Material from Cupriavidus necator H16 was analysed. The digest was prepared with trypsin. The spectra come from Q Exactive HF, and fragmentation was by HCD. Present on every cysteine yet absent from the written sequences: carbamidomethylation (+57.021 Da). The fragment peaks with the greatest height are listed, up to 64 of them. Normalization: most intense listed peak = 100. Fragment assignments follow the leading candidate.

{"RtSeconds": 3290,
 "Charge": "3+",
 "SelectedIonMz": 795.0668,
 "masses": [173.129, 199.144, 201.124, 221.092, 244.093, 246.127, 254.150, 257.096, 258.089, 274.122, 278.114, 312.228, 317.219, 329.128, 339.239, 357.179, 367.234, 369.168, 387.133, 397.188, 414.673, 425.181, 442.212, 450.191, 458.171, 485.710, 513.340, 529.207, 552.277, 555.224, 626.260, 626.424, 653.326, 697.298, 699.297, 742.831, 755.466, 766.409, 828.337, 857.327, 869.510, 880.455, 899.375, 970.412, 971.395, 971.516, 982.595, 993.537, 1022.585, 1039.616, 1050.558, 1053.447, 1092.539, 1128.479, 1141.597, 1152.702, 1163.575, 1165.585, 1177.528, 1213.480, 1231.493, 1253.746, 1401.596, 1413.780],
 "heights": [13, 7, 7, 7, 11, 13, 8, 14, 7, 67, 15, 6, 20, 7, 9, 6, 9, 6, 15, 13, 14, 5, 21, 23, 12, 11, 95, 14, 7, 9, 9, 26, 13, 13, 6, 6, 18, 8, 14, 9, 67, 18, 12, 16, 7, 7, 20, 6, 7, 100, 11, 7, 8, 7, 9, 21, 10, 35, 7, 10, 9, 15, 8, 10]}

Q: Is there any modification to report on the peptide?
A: None.

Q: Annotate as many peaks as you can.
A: y10 (1039.616); y5 (513.340); b2 (274.122); y8 (869.510); y6 (626.424); b4 (442.212); y11 (1152.702); y3 (317.219); y9 (982.595); y7 (755.466); b9 (970.412); y12 (1253.746); internal PCE (387.133); internal PCEAA (529.207); b7 (828.337); a2 (246.127); internal APCE (458.171); b8 (899.375); internal NE (244.093); b11-H2O (1213.480); y13 (1413.780); b11 (1231.493); internal PAPCEA (626.260); internal LPVG (367.234); internal PAPCE (555.224); internal PVG (254.150); b13 (1401.596); internal CPA (329.128); internal CP (258.089); y10-NH3 (1022.585); internal INE (357.179); b6 (699.297)

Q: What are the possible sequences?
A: ICPAPCEAACTLGINELPVGIK - 99%